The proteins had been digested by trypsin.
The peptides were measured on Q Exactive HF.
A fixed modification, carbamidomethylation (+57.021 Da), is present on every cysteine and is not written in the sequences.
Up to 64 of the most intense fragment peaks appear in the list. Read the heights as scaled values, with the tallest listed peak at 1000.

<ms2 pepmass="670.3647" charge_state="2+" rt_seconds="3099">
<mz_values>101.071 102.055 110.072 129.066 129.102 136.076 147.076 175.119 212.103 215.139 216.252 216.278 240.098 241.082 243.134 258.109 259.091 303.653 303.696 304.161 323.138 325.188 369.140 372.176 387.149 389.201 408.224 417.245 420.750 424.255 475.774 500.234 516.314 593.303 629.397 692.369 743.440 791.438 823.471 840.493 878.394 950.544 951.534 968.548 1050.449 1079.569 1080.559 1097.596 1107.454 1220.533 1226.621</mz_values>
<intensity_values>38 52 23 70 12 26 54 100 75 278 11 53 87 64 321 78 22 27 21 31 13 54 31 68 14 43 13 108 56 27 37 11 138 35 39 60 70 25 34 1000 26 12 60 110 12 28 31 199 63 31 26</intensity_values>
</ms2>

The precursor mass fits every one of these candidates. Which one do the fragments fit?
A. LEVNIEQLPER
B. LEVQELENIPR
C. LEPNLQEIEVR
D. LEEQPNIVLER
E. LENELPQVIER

Result: D, LEEQPNIVLER.

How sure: high, 99%
Matched peaks: 840.493: y_7, 243.134: b_2, 215.139: a_2, 1097.596: y_9, 516.314: y_4, 968.548: y_8, 417.245: y_3, 175.119: y_1, 240.098: internal EQ-H2O, 258.109: internal EQ, 212.103: internal PN, 743.440: y_6, 372.176: b_3, 241.082: internal EE-H2O, 951.534: y_8-NH3, 420.750: y_7++, 325.188: internal PNI, 102.055: imm. E, 629.397: y_5, 101.071: imm. Q, 475.774: y_8-H2O++, 823.471: y_7-NH3, 304.161: y_2, 1080.559: y_9-NH3, 369.140: internal EEQ-H2O, 424.255: internal PNIV, 259.091: internal EE, 387.149: internal EEQ, 950.544: y_8-H2O, 500.234: b_4
Apparently also in the isolation window: HGIEGVVVIGGDGSYHGAMR (3+), giving 593.303: b_6, 692.369: b_7, 791.438: b_8, 878.394: y_8